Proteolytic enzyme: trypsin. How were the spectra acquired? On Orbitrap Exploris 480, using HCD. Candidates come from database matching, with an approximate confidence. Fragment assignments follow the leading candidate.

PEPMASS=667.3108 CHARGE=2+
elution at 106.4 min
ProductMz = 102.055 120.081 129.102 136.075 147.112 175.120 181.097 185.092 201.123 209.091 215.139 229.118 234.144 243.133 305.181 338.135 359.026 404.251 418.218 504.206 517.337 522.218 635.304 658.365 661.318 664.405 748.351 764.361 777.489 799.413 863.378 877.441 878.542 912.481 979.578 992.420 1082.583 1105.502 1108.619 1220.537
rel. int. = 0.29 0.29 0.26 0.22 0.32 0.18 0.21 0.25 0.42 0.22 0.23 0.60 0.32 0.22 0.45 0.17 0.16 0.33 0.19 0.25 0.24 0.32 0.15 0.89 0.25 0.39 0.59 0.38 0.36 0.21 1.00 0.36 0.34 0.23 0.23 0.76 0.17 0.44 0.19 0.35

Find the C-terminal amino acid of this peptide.
R, that is, arginine.

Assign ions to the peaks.
y1 175.120
y3 418.218
y5 661.318
y6 748.351
y7 863.378
y8 992.420
y9 1105.502
y10 1220.537
b2 229.118
a2 201.123
imm(E) 102.055

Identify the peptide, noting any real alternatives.
LDLEDSGWGWR
Match probability: 0.99

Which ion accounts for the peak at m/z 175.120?
That peak, m/z 175.120, is y1: the last residue (R), charge 1+.

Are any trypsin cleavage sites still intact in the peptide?
None.